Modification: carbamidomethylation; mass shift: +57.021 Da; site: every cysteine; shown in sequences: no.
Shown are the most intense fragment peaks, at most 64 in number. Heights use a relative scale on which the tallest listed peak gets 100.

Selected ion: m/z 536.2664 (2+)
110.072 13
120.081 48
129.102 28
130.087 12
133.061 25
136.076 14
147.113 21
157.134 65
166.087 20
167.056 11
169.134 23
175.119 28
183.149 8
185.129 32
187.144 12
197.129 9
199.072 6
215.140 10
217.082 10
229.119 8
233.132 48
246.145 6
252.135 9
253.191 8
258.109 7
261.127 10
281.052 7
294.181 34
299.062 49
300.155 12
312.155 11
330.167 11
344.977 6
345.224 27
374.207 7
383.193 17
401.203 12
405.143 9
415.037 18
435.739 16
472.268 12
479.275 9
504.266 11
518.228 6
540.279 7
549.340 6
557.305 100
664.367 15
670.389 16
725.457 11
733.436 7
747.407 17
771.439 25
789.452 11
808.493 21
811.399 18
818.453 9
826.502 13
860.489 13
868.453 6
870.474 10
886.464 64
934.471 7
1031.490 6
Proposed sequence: M[+15.9949]LM[+15.9949]DAAIFK
Estimated probability: 99%
Elemental formula: C47H78N10O14S2
Monoisotopic mass: 1070.5140 Da
Error: +3.9 ppm
Share of listed intensity explained: 25%
Bonds covered: 5 of 8
Source protein: Conserved protein TB16.3 (TB16.3, O53519)
Residues: 54-62
Protein's organism: Mycobacterium tuberculosis
Precursor neutral mass: 1070.518 Da
Residues the ladder does not order: M1-L2, A5-I7
Ion assignments: immonium F at 120.081 | y1-H2O at 129.102 | y1-NH3 at 130.087 | y1 at 147.113 | b2-CH4SO at 197.129 | a2 at 233.132 | b2 at 261.127 | y2 at 294.181 | p-CH4SO²⁺ at 504.266 | y5 at 549.340 | y6 at 664.367 | y7-CH4SO at 747.407 | y7 at 811.399 | y8-CH4SO at 860.489

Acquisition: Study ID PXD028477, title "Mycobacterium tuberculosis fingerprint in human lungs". Species in the dataset: Homo sapiens and Mycobacterium tuberculosis H37Rv. Sample details: material: exhaled breath condensate; extract: total protein, trypsin digest. Protein cleavage by trypsin. Measured on Q Exactive HF-X.